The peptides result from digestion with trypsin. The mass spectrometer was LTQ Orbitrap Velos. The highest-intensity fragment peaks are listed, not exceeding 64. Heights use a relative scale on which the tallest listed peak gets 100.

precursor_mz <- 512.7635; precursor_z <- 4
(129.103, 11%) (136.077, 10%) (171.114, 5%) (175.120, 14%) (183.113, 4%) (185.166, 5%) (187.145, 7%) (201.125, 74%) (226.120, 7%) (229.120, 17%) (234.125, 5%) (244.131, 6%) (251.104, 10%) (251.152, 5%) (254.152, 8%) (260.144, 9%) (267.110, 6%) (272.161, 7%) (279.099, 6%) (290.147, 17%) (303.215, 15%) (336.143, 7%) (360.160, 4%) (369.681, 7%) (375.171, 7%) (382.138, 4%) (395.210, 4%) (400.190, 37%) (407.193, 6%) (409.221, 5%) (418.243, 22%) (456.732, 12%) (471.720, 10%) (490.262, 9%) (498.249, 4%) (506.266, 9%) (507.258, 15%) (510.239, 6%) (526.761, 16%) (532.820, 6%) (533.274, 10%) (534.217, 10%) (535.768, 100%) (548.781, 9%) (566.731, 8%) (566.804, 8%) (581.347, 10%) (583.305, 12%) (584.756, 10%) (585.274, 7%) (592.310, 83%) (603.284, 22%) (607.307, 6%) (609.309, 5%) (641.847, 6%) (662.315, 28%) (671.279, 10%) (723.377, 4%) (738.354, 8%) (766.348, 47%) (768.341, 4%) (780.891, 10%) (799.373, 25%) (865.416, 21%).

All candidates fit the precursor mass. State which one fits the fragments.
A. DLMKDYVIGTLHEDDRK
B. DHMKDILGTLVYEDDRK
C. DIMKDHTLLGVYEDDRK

DLMKDYVIGTLHEDDRK, candidate A. Count of matched b and y ions: 20 for A, 4 for B and 10 for C.

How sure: firm
Annotation:
129.10  y1-H2O
136.08  immonium Y
171.11  int(IG)
201.13  a2
229.12  b2
244.13  int(KD)
251.10  int(DY-CO)
251.15  int(LH)
254.15  int(IGT-H2O)
260.14  int(MK)
267.11  int(HE)
272.16  int(IGT)
279.10  int(DY)
303.22  y2
360.16  b3
375.17  int(MKD)
382.14  int(HED)
395.21  y10^3
400.19  y6^2
407.19  int(KDY)
409.22  int(GTLH)
418.24  y3
456.73  y7^2
498.25  y8-H2O^2
506.27  int(KDYV)
507.26  y8^2
526.76  y9-H2O^2
533.27  y4
535.77  y9^2
583.31  y10-H2O^2
585.27  b5-H2O
592.31  y10^2
603.28  b5
607.31  y15^3
641.85  y11^2
662.32  y5
723.38  y12^2
738.35  a6
766.35  b6
780.89  y13^2
799.37  y6
865.42  b7